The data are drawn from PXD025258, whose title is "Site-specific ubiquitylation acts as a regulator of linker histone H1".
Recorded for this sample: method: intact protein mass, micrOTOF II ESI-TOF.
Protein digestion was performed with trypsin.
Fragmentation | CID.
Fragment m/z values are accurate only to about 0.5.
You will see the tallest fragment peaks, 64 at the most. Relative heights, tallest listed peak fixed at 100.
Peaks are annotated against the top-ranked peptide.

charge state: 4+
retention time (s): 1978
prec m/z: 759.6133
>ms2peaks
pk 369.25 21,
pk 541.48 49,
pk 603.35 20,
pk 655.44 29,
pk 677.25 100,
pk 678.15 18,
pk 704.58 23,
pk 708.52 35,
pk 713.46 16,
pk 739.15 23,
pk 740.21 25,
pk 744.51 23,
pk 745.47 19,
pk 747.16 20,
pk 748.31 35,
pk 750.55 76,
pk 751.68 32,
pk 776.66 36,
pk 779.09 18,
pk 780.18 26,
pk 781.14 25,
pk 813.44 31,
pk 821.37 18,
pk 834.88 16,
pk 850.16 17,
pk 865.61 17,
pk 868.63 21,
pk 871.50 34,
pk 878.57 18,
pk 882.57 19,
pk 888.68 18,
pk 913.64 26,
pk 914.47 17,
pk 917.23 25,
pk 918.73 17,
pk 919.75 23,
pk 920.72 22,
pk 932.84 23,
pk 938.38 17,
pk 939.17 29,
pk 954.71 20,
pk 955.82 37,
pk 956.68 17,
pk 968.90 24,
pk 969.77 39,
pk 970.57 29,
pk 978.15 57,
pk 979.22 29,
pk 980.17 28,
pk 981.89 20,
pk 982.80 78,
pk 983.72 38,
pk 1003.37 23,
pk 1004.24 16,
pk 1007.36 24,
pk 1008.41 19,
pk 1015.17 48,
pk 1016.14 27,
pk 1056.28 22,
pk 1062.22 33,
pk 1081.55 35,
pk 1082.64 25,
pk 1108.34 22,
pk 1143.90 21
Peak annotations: {"750.55": "y6", "978.15": "b18^2", "541.48": "y9^2", "1015.17": "y18^2", "708.52": "b6", "1081.55": "y9", "1062.22": "b20^2", "751.68": "y6+i", "913.64": "y7", "1082.64": "y9+i", "917.23": "y16^2", "919.75": "b17-H2O^2", "1108.34": "y20^2", "1143.90": "b21^2", "603.35": "y5", "821.37": "b7 or b15^2", "878.57": "b8", "914.47": "y7+i"}
Best hit: KTAEDYLGEPVTEAVITVPAYFNDAQR, carrying a calcium ion in place of two protons (+37.947 Da) at an undetermined site [0.40] or anything else [0.60]
Observed mass: 3034.424 Da